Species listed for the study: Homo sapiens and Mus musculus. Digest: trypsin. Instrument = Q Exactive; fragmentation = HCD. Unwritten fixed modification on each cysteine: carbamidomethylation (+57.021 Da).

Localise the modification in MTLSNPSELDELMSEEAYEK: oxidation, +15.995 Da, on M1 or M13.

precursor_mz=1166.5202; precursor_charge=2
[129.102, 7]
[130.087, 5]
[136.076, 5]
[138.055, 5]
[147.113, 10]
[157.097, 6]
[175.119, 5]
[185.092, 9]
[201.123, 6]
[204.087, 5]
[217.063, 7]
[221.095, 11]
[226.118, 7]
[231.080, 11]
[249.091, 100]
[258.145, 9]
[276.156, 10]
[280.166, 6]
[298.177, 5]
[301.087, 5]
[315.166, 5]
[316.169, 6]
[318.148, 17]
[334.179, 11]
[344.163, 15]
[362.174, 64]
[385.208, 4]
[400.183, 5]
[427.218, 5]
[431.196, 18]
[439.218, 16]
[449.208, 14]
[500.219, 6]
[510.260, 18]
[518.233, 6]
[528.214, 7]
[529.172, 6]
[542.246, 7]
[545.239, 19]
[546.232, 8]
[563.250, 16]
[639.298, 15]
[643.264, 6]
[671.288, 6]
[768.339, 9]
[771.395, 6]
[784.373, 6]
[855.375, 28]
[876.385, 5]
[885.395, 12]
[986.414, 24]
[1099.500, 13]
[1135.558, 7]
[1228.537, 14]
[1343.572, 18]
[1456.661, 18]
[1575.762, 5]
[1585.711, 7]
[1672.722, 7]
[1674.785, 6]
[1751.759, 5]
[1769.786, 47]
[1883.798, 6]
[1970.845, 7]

The evidence from b2 at 249.091, b3 at 362.174 and y15 at 1769.786 fits M1 and not M13. The modified site is M1, giving M(ox)TLSNPSELDELMSEEAYEK.

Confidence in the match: 0.99
Identified fragments:
| m/z | ion |
|---|---|
| 129.102 | y1-H2O |
| 130.087 | y1-NH3 |
| 136.076 | immonium Y |
| 147.113 | y1 |
| 185.092 | b2-CH4SO |
| 201.123 | LS internal |
| 221.095 | a2 |
| 231.080 | b2-H2O |
| 249.091 | b2 |
| 258.145 | y2-H2O |
| 276.156 | y2 |
| 298.177 | b3-CH4SO |
| 315.166 | LSN internal |
| 334.179 | a3 |
| 344.163 | b3-H2O |
| 362.174 | b3 |
| 385.208 | b4-CH4SO |
| 427.218 | PSEL internal |
| 431.196 | b4-H2O |
| 439.218 | y3 |
| 449.208 | b4 |
| 510.260 | y4 |
| 542.246 | PSELD internal |
| 545.239 | b5-H2O |
| 546.232 | b5-NH3 |
| 563.250 | b5 |
| 639.298 | y5 |
| 643.264 | b6-NH3 |
| 671.288 | PSELDE internal |
| 768.339 | y6 |
| 855.375 | y7 |
| 876.385 | b8 |
| 885.395 | y15(2+) |
| 986.414 | y8 |
| 1099.500 | y9 |
| 1228.537 | y10 |
| 1343.572 | y11 |
| 1456.661 | y12 |
| 1585.711 | y13 |
| 1672.722 | y14 |
| 1751.759 | y15-H2O |
| 1769.786 | y15 |
| 1883.798 | y16 |
| 1970.845 | y17 |